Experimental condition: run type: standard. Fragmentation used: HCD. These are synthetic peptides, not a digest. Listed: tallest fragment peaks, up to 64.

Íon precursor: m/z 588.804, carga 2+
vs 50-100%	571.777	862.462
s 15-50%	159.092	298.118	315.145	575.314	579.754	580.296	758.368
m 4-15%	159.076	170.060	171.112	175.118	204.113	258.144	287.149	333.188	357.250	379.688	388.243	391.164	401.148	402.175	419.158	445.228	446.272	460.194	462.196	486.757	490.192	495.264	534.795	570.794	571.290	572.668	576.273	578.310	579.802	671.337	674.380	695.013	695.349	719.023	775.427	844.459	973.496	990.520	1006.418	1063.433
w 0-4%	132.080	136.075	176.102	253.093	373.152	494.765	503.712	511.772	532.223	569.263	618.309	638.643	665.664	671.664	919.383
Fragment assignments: 175.118 = y1 | 333.188 = y3 | 446.272 = y4 | 575.314 = y5 | 674.380 = y6 | 775.427 = y7 | 862.462 = y8 | 990.520 = y9 | 315.145 = b2 | 402.175 = b3 | 844.459 = y8-H2O | 973.496 = y9-NH3 | 486.757 = y9-H2O 2+ | 298.118 = b2-NH3 | 287.149 = a2 | 579.802 = prec-H2O 2+ | 580.296 = prec-NH3 2+ | 159.076 = int SA | 159.092 = imm W
Rank 1: WQSTVEISAR, probability 99%
PTMs: none
Calculated monoisotopic mass: 1175.5935 Da
Backbone bonds with an ion: 8 of 9
Measured neutral mass: 1175.593 Da